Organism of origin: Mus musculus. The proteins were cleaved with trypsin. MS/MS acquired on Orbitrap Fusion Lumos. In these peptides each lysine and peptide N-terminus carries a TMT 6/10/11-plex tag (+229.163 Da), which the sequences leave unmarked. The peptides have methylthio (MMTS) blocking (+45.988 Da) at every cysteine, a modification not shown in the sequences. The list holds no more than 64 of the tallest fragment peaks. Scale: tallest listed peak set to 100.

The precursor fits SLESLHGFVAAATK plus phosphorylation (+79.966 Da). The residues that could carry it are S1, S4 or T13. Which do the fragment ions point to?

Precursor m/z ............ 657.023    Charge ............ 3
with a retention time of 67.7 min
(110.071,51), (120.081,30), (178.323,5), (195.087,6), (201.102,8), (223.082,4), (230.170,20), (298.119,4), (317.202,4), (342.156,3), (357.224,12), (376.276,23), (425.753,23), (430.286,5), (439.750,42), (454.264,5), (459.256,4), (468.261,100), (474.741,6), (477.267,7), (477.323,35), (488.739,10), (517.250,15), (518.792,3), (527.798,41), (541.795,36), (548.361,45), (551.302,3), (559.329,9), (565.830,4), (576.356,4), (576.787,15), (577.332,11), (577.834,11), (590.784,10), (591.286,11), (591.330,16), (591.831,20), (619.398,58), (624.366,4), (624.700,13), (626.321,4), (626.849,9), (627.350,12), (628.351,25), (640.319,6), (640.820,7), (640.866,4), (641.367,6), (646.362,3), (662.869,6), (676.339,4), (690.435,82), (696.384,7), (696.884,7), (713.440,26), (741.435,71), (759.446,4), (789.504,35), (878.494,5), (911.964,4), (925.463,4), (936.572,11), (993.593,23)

Fits S4, not S1: b1 at 317.202, b2 at 430.286 and b3 at 559.329. y3 at 548.361, y4 at 619.398 and y5 at 690.435: consistent with S4, not with T13. So it is S4: SLES[+79.9663]LHGFVAAATK.

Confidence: 99%
Identified fragments: immonium H at 110.071, immonium F at 120.081, internal HG at 195.087, whole tag at 230.170, b1 at 317.202, internal HGF at 342.156, y1 at 376.276, b2 at 430.286, b6-98^2 at 439.750, b7-98^2 at 468.261, y2 at 477.323, b6^2 at 488.739, b7^2 at 517.250, b8-98^2 at 541.795, y3 at 548.361, b3 at 559.329, y9^2 at 565.830, b8^2 at 590.784, b8^2 isotope at 591.286, b9-98^2 at 591.330, b9-98^2 isotope at 591.831, y4 at 619.398, prec-98^3 at 624.366, b10-98^2 at 626.849, b10-98^2 isotope at 627.350, b4-98 at 628.351, b9^2 at 640.319, b9^2 isotope at 640.820, y5 at 690.435, b5-98 at 741.435, y6 at 789.504, b6-98 at 878.494, y7 at 936.572, y8 at 993.593